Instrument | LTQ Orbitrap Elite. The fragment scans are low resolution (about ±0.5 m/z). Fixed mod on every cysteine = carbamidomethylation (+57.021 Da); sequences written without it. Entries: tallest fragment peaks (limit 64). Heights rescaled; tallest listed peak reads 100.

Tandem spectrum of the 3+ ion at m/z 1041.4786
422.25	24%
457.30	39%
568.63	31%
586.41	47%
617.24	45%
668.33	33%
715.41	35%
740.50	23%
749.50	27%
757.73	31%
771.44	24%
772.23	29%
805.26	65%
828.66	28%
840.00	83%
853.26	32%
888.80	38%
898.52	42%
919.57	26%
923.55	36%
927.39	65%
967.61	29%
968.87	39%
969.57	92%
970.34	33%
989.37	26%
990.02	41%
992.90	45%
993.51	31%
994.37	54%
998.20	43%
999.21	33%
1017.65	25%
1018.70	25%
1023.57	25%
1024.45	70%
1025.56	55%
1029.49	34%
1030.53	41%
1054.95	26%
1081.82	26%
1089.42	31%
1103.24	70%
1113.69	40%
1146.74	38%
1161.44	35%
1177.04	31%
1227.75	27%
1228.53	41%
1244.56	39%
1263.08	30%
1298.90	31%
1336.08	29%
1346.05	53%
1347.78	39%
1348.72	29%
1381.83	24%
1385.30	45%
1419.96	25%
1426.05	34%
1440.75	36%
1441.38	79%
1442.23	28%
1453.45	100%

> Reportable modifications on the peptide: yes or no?
No, none.

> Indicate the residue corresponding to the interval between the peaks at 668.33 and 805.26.
The interval measures 136.93 and matches histidine (H), residue mass 137.06.

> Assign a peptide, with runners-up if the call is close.
* RDGPQWVQYGGHCYASDQVLHSFSEAK	99%

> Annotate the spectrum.
  668.33 y6
  805.26 y7 +H
  1017.65 y9 +VL
  1347.78 y12 +SDQ
  968.87 y17^2+
  1426.05 y25^2+
  740.50 b6
  967.61 b8 +VQ
  1244.56 b11 +YGG
  1381.83 b12 +H
  771.44 b13^2+ +C
  853.26 b14^2+ +Y
  888.80 b15^2+ +A
  989.37 b17^2+ +SD
  1103.24 b19^2+ +QV
  1228.53 b21^2+ +LH
  1453.45 b25^2+
  1336.08 b23-H2O^2+
  1348.72 y12 isotope

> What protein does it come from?
Lymphocyte antigen 75 (Ly75, Q60767), residues 1535 to 1561.

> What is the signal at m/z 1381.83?
Peak m/z 1381.83 -> b12: the first 12 residues (RDGPQWVQYGGH), charge 1+.

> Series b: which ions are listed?
b6, b8, b11, b12, b13, b14, b15, b17, b19, b21 and b25.

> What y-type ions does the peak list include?
y6, y7, y9, y12, y17 and y25.